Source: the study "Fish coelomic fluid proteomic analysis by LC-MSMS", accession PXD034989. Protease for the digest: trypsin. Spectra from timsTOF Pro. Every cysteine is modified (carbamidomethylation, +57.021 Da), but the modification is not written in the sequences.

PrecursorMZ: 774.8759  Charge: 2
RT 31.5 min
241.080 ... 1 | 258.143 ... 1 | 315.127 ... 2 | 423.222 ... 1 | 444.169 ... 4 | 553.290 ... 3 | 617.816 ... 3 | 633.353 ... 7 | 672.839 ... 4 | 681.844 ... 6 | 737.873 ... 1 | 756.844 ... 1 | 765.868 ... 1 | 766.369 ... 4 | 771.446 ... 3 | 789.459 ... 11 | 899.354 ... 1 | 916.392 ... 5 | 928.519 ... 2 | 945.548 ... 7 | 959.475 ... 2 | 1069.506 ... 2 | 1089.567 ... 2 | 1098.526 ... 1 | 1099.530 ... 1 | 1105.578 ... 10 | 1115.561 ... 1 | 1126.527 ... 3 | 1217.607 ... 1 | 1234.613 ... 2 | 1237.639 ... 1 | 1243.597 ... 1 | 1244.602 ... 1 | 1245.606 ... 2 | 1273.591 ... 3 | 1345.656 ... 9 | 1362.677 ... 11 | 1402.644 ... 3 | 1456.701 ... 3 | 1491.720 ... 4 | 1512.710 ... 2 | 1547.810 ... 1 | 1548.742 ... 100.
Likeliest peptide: GEQECGVRPLFEK, confident
Chemical formula: C66H105N19O22S; Calculated monoisotopic mass: 1547.7402 Da; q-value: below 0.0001; Stretches of unproven order: G6-V7, P9-L10
What each peak is:
241.080 ... 1 [unknown] | 258.143 ... 1 [y2-H2O] | 315.127 ... 2 [b3] | 423.222 ... 1 [y3] | 444.169 ... 4 [b4] | 553.290 ... 3 [y9 2+] | 617.816 ... 3 [y10 2+] | 633.353 ... 7 [y5] | 672.839 ... 4 [y11-H2O 2+] | 681.844 ... 6 [y11 2+] | 737.873 ... 1 [unknown] | 756.844 ... 1 [unknown] | 765.868 ... 1 [precursor-H2O 2+] | 766.369 ... 4 [precursor-NH3 2+] | 771.446 ... 3 [y6-H2O] | 789.459 ... 11 [y6] | 899.354 ... 1 [b8-NH3] | 916.392 ... 5 [b8] | 928.519 ... 2 [y8-NH3] | 945.548 ... 7 [y8] | 959.475 ... 2 [unknown] | 1069.506 ... 2 [unknown] | 1089.567 ... 2 [unknown] | 1098.526 ... 1 [a10] | 1099.530 ... 1 [a10 isotope] | 1105.578 ... 10 [y9] | 1115.561 ... 1 [unknown] | 1126.527 ... 3 [b10] | 1217.607 ... 1 [y10-NH3] | 1234.613 ... 2 [y10] | 1237.639 ... 1 [unknown] | 1243.597 ... 1 [unknown] | 1244.602 ... 1 [unknown] | 1245.606 ... 2 [a11] | 1273.591 ... 3 [b11] | 1345.656 ... 9 [y11-NH3] | 1362.677 ... 11 [y11] | 1402.644 ... 3 [b12] | 1456.701 ... 3 [unknown] | 1491.720 ... 4 [y12] | 1512.710 ... 2 [unknown] | 1547.810 ... 1 [unknown] | 1548.742 ... 100 [precursor].